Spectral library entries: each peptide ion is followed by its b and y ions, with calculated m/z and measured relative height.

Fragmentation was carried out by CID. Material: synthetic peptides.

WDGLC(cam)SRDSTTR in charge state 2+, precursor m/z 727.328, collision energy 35
<peaks>
276.167 ... 1% y2+
302.114 ... 1% b2+
359.135 ... 1% b3+
368.191 ... 1% y6++
377.214 ... 1% y3+
411.707 ... 1% y7++
438.195 ... 1% b7++
464.246 ... 14% y4+
472.219 ... 1% b4+
491.722 ... 1% y8++
539.225 ... 1% b9++
548.264 ... 1% y9++
576.775 ... 100% y10++
579.273 ... 3% y5+
589.748 ... 1% b10++
632.250 ... 1% b5+
634.288 ... 1% y11++
640.272 ... 1% b11++
719.282 ... 3% b6+
735.374 ... 1% y6+
822.406 ... 1% y7+
875.383 ... 1% b7+
982.437 ... 1% y8+
990.410 ... 14% b8+
1077.442 ... 1% b9+
1095.521 ... 1% y9+
1152.543 ... 1% y10+
1178.490 ... 1% b10+
1267.570 ... 1% y11+
1279.537 ... 1% b11+
</peaks>

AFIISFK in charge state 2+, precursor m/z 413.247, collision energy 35
<peaks>
147.113 ... 1% y1+
219.113 ... 38% b2+
294.181 ... 2% y2+
304.194 ... 5% y5++
332.197 ... 16% b3+
377.729 ... 3% y6++
381.213 ... 12% y3+
445.281 ... 4% b4+
494.297 ... 36% y4+
532.313 ... 1% b5+
607.381 ... 100% y5+
679.381 ... 1% b6+
754.450 ... 2% y6+
</peaks>

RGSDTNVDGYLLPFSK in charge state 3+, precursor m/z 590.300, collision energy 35
<peaks>
214.130 ... 1% b2+
234.145 ... 5% y2+
259.122 ... 1% b5++
296.179 ... 1% y5++
301.162 ... 2% b3+
316.143 ... 1% b6++
352.721 ... 9% y6++
365.678 ... 14% b7++
381.213 ... 8% y3+
416.189 ... 4% b4+
423.191 ... 12% b8++
434.252 ... 6% y7++
451.702 ... 6% b9++
462.763 ... 11% y8++
478.266 ... 74% y4+
517.237 ... 13% b5+
520.277 ... 22% y9++
533.233 ... 45% b10++
569.811 ... 26% y10++
589.775 ... 1% b11++
591.350 ... 1% y5+
626.832 ... 4% y11++
631.279 ... 21% b6+
646.318 ... 100% b12++
677.356 ... 10% y12++
694.844 ... 16% b13++
704.434 ... 44% y6+
730.348 ... 9% b7+
734.870 ... 8% y13++
768.378 ... 9% b14++
778.386 ... 4% y14++
806.896 ... 5% y15++
845.375 ... 6% b8+
867.497 ... 5% y7+
902.396 ... 8% b9+
924.519 ... 8% y8+
1039.546 ... 12% y9+
1065.460 ... 12% b10+
1178.544 ... 2% b11+
</peaks>

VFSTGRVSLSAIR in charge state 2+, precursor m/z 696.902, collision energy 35
<peaks>
247.144 ... 14% b2+
288.203 ... 5% y2+
334.176 ... 7% b3+
359.240 ... 10% y3+
373.232 ... 3% y7++
374.211 ... 3% b7++
435.224 ... 5% b4+
446.272 ... 15% y4+
451.283 ... 5% y8++
474.269 ... 5% b9++
479.793 ... 15% y9++
492.245 ... 3% b5+
530.317 ... 18% y10++
553.304 ... 7% b11++
559.356 ... 23% y5+
573.833 ... 23% y11++
609.846 ... 4% b12++
646.388 ... 74% y6+
647.367 ... 24% y12++
648.346 ... 40% b6+
745.457 ... 68% y7+
747.415 ... 9% b7+
834.447 ... 14% b8+
901.558 ... 3% y8+
947.531 ... 22% b9+
958.579 ... 5% y9+
1034.563 ... 20% b10+
1059.627 ... 3% y10+
1105.600 ... 71% b11+
1146.659 ... 4% y11+
1218.684 ... 100% b12+
</peaks>

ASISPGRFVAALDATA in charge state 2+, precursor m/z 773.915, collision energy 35
<peaks>
262.140 ... 1% y3+
272.160 ... 1% b3+
359.193 ... 15% b4+
377.167 ... 8% y4+
456.245 ... 1% b5+
458.256 ... 1% b9++
490.251 ... 9% y5+
493.775 ... 1% b10++
513.267 ... 1% b6+
529.293 ... 10% b11++
546.296 ... 2% y11++
561.288 ... 11% y6+
585.835 ... 16% b12++
594.822 ... 10% y12++
632.325 ... 14% y7+
638.338 ... 13% y13++
643.349 ... 31% b13++
678.867 ... 50% b14++
694.880 ... 6% y14++
729.391 ... 100% b15++
731.393 ... 4% y8+
738.396 ... 2% y15++
816.436 ... 4% b8+
878.462 ... 1% y9+
915.505 ... 27% b9+
986.542 ... 27% b10+
1034.563 ... 1% y10+
1057.579 ... 30% b11+
1091.584 ... 1% y11+
1170.663 ... 57% b12+
1188.637 ... 9% y12+
1275.669 ... 3% y13+
1285.690 ... 7% b13+
1356.727 ... 6% b14+
1388.753 ... 1% y14+
</peaks>

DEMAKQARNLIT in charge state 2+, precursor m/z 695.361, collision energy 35
<peaks>
233.150 ... 3% y2+
245.077 ... 19% b2+
344.211 ... 1% y6++
346.234 ... 1% y3+
352.158 ... 1% b6++
376.117 ... 21% b3+
408.240 ... 2% y7++
447.154 ... 19% b4+
460.277 ... 3% y4+
465.727 ... 5% b8++
472.288 ... 8% y8++
507.806 ... 14% y9++
522.748 ... 15% b9++
573.327 ... 31% y10++
575.249 ... 10% b5+
579.290 ... 39% b10++
616.378 ... 16% y5+
635.832 ... 100% b11++
637.848 ... 69% y11++
687.415 ... 27% y6+
703.308 ... 7% b6+
774.345 ... 7% b7+
815.473 ... 43% y7+
930.446 ... 15% b8+
943.568 ... 19% y8+
1014.605 ... 10% y9+
1044.489 ... 4% b9+
1145.646 ... 3% y10+
1157.573 ... 7% b10+
1270.657 ... 1% b11+
</peaks>

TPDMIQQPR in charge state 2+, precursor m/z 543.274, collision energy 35
<peaks>
175.119 ... 3% y1+
199.108 ... 8% b2+
264.648 ... 1% y4++
272.172 ... 34% y2+
314.135 ... 18% b3+
321.190 ... 3% y5++
386.710 ... 1% y6++
400.230 ... 41% y3+
444.224 ... 8% y7++
445.175 ... 26% b4+
492.750 ... 100% y8++
528.289 ... 92% y4+
558.259 ... 19% b5+
641.373 ... 67% y5+
686.318 ... 13% b6+
772.413 ... 26% y6+
814.376 ... 15% b7+
887.440 ... 44% y7+
911.429 ... 1% b8+
984.493 ... 3% y8+
</peaks>

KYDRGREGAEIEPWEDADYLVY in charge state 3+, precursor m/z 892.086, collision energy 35
<peaks>
281.150 ... 4% y2+
282.150 ... 1% b4++
292.166 ... 1% b2+
394.234 ... 1% y3+
407.193 ... 1% b3+
453.233 ... 1% b7++
517.262 ... 1% b9++
557.297 ... 2% y4+
563.294 ... 2% b4+
581.784 ... 4% b10++
620.315 ... 1% b5+
638.326 ... 3% b11++
702.847 ... 18% b12++
743.361 ... 1% y6+
751.373 ... 4% b13++
776.416 ... 1% b6+
844.413 ... 3% b14++
858.388 ... 1% y7+
905.459 ... 1% b7+
908.934 ... 9% b15++
962.480 ... 1% b8+
966.448 ... 16% b16++
987.431 ... 1% y8+
1001.966 ... 2% b17++
1033.517 ... 1% b9+
1056.481 ... 1% y18++
1059.480 ... 28% b18++
1134.532 ... 2% y19++
1141.011 ... 36% b19++
1162.560 ... 1% b10+
1173.510 ... 1% y9+
1192.046 ... 5% y20++
1197.553 ... 100% b20++
1247.088 ... 36% b21++
1270.563 ... 4% y10+
1273.577 ... 4% y21++
1399.605 ... 1% y11+
1501.739 ... 1% b13+
1512.689 ... 1% y12+
1769.791 ... 1% y15+
</peaks>

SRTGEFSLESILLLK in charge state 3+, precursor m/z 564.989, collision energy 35
<peaks>
173.098 ... 2% b3++
187.144 ... 1% y3++
244.140 ... 2% b2+
260.197 ... 26% y2+
266.130 ... 1% b5++
300.228 ... 1% y5++
339.664 ... 3% b6++
343.744 ... 3% y6++
345.188 ... 1% b3+
373.281 ... 49% y3+
383.180 ... 21% b7++
402.210 ... 1% b4+
408.265 ... 10% y7++
439.722 ... 81% b8++
464.808 ... 21% y8++
486.365 ... 52% y4+
504.243 ... 78% b9++
508.324 ... 15% y9++
531.252 ... 16% b5+
547.759 ... 25% b10++
581.858 ... 8% y10++
599.449 ... 32% y5+
604.301 ... 22% b11++
646.379 ... 4% y11++
660.843 ... 53% b12++
678.321 ... 20% b6+
686.481 ... 100% y6+
717.385 ... 51% b13++
725.414 ... 3% y13++
765.353 ... 70% b7+
773.927 ... 56% b14++
803.464 ... 1% y14++
815.524 ... 97% y7+
878.437 ... 16% b8+
928.608 ... 12% y8+
1007.479 ... 2% b9+
1015.640 ... 4% y9+
1094.511 ... 1% b10+
1162.708 ... 1% y10+
1207.595 ... 1% b11+
1291.751 ... 1% y11+
1433.763 ... 1% b13+
</peaks>

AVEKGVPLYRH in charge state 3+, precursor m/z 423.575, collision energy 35
<peaks>
156.077 ... 20% y1+
171.113 ... 11% b2+
238.124 ... 4% y3++
243.140 ... 2% b5++
292.674 ... 2% b6++
300.155 ... 3% b3+
312.178 ... 7% y2+
341.200 ... 32% b7++
343.193 ... 100% y5++
392.727 ... 4% y6++
428.250 ... 1% b4+
475.241 ... 70% y3+
479.274 ... 1% b9++
485.272 ... 14% b5+
485.285 ... 14% y8++
549.806 ... 81% y9++
557.324 ... 42% b10++
584.340 ... 52% b6+
588.325 ... 20% y4+
599.341 ... 7% y10++
681.393 ... 2% b7+
685.378 ... 23% y5+
784.446 ... 1% y6+
794.477 ... 3% b8+
841.468 ... 2% y7+
957.540 ... 1% b9+
969.563 ... 1% y8+
</peaks>